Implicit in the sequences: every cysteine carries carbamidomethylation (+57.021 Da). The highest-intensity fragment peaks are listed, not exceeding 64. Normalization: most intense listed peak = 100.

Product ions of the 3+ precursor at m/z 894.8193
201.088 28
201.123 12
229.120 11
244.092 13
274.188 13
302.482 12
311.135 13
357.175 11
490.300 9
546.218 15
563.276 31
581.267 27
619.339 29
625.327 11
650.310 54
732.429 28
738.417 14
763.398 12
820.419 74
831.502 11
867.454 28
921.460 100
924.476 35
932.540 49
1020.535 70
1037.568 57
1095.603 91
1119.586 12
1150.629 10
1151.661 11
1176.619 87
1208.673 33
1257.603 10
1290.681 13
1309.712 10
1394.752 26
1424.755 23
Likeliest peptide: TSVSHLLEGILDQIGVVTGLSSTAER [95%]
Mods: none
Molecular formula: C115H196N32O41
Calculated monoisotopic mass: 2681.4236 Da
Bond coverage: 14 of 25
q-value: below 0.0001
Explained peaks: [(563.276, "y5"), (650.310, "y6"), (763.398, "y7"), (820.419, "y8"), (921.460, "y9"), (1020.535, "y10"), (1119.586, "y11"), (1176.619, "y12"), (625.327, "b6"), (738.417, "b7"), (867.454, "b8"), (924.476, "b9"), (1037.568, "b10"), (1150.629, "b11"), (357.175, "b4-H2O"), (1095.603, "b22-NH3 2+"), (201.088, "int. AE"), (201.123, "int. VT"), (229.120, "int. LD"), (244.092, "int. DQ")]

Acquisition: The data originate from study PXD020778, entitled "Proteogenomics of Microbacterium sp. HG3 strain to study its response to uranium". The sample comes from Microbacterium sp. Conditions of this sample: strain: HG3. The protease here was trypsin. These spectra were measured on Q Exactive HF.